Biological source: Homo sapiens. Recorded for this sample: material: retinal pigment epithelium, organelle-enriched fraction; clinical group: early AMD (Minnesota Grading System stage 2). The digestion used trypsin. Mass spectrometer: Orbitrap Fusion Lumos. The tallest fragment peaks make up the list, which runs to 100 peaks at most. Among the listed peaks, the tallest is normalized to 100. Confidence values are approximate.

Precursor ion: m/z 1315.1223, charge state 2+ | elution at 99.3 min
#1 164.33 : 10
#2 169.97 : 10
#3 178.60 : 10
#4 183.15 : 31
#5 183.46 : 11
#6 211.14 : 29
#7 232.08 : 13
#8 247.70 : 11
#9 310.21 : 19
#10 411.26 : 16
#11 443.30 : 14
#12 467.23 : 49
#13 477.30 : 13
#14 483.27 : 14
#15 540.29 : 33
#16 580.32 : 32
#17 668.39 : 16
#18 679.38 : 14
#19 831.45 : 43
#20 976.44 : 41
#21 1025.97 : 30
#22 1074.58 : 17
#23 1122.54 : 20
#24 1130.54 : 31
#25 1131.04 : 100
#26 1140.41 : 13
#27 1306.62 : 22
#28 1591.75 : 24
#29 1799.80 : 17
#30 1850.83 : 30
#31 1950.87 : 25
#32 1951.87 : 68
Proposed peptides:
- C(pyrocam)ILPLVTSGDEEEEKDYKGPNPR (prob. 40%)
Fragment ions: 467.23: b4, 831.45: y7, 540.29: y5, 580.32: b5, 1130.54: y20(2+), 1950.87: y17, 1306.62: p-NH3(2+), 1122.54: b20(2+), 310.21: int PLV, 1074.58: y9, 411.26: int PLVT, 668.39: y6, 679.38: b6, 483.27: y4